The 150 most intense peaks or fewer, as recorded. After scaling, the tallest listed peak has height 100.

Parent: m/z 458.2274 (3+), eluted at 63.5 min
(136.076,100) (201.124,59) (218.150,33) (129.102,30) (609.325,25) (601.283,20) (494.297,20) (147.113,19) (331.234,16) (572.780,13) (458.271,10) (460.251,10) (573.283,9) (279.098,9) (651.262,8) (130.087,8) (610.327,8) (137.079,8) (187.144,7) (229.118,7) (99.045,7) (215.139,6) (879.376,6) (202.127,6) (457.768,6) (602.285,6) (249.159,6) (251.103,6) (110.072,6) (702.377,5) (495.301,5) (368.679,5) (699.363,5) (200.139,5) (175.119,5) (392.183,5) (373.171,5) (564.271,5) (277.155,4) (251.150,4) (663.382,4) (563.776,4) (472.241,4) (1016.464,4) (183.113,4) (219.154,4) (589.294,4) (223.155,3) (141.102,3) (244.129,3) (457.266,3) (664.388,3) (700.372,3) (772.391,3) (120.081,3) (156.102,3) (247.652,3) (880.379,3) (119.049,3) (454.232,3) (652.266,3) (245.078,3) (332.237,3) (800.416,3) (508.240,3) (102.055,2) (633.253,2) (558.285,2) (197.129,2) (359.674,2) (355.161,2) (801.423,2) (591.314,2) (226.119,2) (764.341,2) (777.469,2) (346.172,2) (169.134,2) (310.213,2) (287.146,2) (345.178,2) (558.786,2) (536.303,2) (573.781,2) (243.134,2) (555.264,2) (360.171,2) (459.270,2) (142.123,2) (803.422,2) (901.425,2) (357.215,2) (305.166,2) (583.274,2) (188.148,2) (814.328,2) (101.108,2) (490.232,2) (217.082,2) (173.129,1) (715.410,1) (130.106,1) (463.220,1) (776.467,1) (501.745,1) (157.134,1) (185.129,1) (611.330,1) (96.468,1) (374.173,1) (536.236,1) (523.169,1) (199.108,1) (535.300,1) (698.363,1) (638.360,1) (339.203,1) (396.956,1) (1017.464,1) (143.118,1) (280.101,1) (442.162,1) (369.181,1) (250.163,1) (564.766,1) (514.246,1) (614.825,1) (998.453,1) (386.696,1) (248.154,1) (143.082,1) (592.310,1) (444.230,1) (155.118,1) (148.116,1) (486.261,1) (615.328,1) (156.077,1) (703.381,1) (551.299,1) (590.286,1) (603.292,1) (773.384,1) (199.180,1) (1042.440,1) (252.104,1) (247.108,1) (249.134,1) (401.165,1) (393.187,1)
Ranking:
  DIKDEYDYIAK, 0.99
Modifications: none
Formula: C62H93N13O22
Bond coverage: 9 of 10
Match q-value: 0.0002
Residues whose order the peaks leave open: D1-I2
Explained peaks: 147.11 = y1, 218.15 = y2, 331.23 = y3, 494.30 = y4, 247.65 = y4++, 609.33 = y5, 305.17 = y5++, 772.39 = y6, 386.70 = y6++, 901.43 = y7, 1016.46 = y8, 572.78 = y9++, 229.12 = b2, 357.22 = b3, 472.24 = b4, 601.28 = b5, 764.34 = b6, 879.38 = b7, 1042.44 = b8, 129.10 = y1-H2O, 130.09 = y1-NH3, 200.14 = y2-H2O, 591.31 = y5-H2O, 998.45 = y8-H2O, 563.78 = y9-H2O++, 564.27 = y9-NH3++, 339.20 = b3-H2O, 454.23 = b4-H2O, 583.27 = b5-H2O, 201.12 = a2, 157.13 = IA-CO internal, 185.13 = IA internal, 217.08 = DE-CO internal, 244.13 = KD internal, 245.08 = DE internal, 249.16 = YI-CO internal, 251.10 = YD-CO internal, 277.16 = YI internal, 279.10 = YD internal, 355.16 = KDE-H2O internal, 373.17 = KDE internal, 392.18 = DYI internal, 442.16 = YDY internal, 463.22 = DYIA internal, 523.17 = DEYD internal, 536.24 = KDEY internal, 101.11 = immonium K, 102.06 = immonium E, 136.08 = immonium Y, 130.11 = y1-H2O M+1, 137.08 = immonium Y M+1, 148.12 = y1 M+1, 202.13 = a2 M+1, 219.15 = y2 M+1, 248.15 = y4++ M+1, 250.16 = YI-CO internal M+1, 252.10 = YD-CO internal M+1, 280.10 = YD internal M+1, 332.24 = y3 M+1, 374.17 = KDE internal M+1, 393.19 = DYI internal M+1, 495.30 = y4 M+1, 573.28 = y9++ M+1, 573.78 = y9++ M+2, 602.29 = b5 M+1, 603.29 = b5 M+2, 610.33 = y5 M+1, 611.33 = y5 M+2, 880.38 = b7 M+1, 1017.46 = y8 M+1

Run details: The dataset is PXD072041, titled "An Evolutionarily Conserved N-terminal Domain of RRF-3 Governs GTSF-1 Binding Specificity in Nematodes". The study's record names Caenorhabditis briggsae and Pristionchus pacificus. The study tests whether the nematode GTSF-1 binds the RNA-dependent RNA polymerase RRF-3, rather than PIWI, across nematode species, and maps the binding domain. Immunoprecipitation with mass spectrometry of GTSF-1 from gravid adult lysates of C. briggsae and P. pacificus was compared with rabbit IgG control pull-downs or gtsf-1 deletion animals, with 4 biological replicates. Sample conditions: material: whole animals (gravid adults); genotype: wild type; treatment: IgG control (rabbit IgG); time: adult; extract: immunoprecipitation. The digesting enzyme was trypsin. Spectra were recorded on Q Exactive Plus using HCD fragmentation.